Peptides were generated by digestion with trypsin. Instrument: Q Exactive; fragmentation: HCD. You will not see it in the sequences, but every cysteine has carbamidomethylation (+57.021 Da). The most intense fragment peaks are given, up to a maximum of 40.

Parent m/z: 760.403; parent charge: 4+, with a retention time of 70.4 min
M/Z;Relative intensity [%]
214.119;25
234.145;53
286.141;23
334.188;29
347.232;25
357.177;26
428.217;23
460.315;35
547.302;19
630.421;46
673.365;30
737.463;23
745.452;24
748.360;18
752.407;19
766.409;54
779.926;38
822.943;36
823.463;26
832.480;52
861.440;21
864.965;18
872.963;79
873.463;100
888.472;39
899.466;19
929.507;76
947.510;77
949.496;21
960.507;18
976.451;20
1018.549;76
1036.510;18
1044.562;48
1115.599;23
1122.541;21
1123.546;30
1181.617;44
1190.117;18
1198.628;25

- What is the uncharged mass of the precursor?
  The expression (m/z − 1.00728) × 4 evaluates to 3037.583 Da.

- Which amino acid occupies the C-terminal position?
  Lysine, i.e. K.

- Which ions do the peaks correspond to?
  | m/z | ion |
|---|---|
| 234.145 | y2 |
| 347.232 | y3 |
| 460.315 | y4 |
| 630.421 | y6 |
| 745.452 | y7 |
| 832.480 | y8 |
| 947.510 | y9 |
| 1018.549 | y10 |
| 1181.617 | y11 |
| 1190.117 | y22²⁺ |
| 214.119 | b2 |
| 547.302 | b5 |
| 779.926 | b15²⁺ |
| 872.963 | b16²⁺ |
| 929.507 | b17²⁺ |
| 286.141 | int(DGI) |
| 334.188 | int(PVH) |
| 873.463 | b16²⁺+i |

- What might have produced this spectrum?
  {"NVPVHIGGTLIRDGEWLYADSDGILISK": 0.99}

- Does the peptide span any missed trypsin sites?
  n = 1; after R12.